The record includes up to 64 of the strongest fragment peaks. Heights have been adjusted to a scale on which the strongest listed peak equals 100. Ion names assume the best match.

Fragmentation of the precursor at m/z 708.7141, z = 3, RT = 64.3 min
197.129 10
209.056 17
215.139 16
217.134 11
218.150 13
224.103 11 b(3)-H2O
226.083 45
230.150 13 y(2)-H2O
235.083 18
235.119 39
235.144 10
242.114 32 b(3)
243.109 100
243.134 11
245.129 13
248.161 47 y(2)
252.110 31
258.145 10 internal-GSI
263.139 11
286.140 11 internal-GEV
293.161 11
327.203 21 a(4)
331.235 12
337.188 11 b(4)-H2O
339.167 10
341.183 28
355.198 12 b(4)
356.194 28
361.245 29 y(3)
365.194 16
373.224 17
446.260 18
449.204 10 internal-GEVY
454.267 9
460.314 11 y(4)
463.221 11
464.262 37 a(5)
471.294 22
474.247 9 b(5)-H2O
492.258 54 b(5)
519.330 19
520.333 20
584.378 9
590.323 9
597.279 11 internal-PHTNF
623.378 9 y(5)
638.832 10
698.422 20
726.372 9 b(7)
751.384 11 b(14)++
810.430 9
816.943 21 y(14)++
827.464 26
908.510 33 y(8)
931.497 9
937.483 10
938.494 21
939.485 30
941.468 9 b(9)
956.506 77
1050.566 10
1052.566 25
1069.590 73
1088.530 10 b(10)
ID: PGSIHPHTNFKGEVYVLTK
ID confidence: high, 99%
Lower-ranked matches: nothing close
PTMs: none
Precursor error: +1.9 ppm
Explained intensity: 32%
Backbone bonds with an ion: 11 of 18
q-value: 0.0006
From protein: Elongation factor Tu (tuf, Q8R603)
Position in protein: 296-314
Organism: Fusobacterium nucleatum
Measured neutral mass: 2123.120 Da

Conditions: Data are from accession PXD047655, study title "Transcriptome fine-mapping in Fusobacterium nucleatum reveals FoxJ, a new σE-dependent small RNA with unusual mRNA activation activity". The sample under study is from Fusobacterium nucleatum subsp. nucleatum ATCC 23726. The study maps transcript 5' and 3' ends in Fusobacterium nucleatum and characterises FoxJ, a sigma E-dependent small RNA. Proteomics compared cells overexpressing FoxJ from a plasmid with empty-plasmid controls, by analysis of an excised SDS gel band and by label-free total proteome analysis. The proteins had been digested by trypsin. Run on Orbitrap Fusion, fragmented with HCD.